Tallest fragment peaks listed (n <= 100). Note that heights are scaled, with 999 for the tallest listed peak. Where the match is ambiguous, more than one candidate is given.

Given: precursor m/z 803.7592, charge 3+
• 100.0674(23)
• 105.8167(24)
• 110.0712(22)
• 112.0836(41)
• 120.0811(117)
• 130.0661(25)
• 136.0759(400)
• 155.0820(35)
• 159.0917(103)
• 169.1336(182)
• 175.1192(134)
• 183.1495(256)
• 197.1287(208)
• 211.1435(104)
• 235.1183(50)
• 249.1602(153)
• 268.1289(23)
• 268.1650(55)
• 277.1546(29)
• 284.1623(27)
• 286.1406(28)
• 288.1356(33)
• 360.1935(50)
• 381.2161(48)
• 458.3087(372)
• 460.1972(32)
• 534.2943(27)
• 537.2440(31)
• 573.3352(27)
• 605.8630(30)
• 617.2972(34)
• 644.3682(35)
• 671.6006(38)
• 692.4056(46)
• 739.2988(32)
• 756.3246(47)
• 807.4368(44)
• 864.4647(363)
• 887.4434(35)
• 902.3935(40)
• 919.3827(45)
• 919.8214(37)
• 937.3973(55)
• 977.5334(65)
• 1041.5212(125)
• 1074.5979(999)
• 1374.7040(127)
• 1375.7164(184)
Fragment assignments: 136.0759 (imm Y), 159.0917 (imm W), 175.1192 (y1), 183.1495 (int LP-CO), 211.1435 (int LP), 249.1602 (int YI-CO), 268.1650 (int PIG), 277.1546 (int YI), 286.1406 (int DGL), 288.1356 (b2), 458.3087 (y4), 573.3352 (y5), 617.2972 (int PIGYAD), 644.3682 (y6), 756.3246 (b7-H2O), 807.4368 (y7), 864.4647 (y8), 919.3827 (b8-H2O), 937.3973 (b8), 977.5334 (y9), 1074.5979 (y10)
Peptide call: WTAENATYIATLPIGYADGLIR 0.90
PTMs: none
Calculated mass: 2408.2376 Da
Mass error: +7.5 ppm
Matched intensity: 67%
Bonds covered: 10 of 21
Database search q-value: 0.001
Source protein: Alanine racemase (alr, S5ZX28)
Neutral mass: 2408.256 Da

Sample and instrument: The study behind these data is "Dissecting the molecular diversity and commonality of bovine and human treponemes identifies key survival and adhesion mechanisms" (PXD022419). The protease here was trypsin. The spectra were recorded on Q Exactive.